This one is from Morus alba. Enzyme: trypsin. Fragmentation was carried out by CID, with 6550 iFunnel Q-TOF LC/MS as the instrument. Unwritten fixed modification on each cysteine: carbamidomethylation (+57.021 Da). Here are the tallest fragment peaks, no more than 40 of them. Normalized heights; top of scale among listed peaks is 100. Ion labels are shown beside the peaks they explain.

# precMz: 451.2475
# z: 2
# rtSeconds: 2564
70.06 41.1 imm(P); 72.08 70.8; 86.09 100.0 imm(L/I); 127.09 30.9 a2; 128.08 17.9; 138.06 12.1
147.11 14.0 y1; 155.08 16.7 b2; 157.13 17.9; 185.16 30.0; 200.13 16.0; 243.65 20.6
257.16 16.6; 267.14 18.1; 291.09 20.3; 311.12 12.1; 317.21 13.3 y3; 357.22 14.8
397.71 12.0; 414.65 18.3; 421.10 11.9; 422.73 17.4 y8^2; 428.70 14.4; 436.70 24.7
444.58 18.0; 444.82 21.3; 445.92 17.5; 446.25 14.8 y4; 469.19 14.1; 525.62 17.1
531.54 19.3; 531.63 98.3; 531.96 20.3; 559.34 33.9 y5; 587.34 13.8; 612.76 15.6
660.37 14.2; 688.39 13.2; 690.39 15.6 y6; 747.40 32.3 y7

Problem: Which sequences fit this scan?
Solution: GPGMIEGLK
How sure: 99%
Close rivals: none close

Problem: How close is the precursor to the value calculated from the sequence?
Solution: Compared with the calculated m/z (451.2442), the error amounts to +7.3 ppm.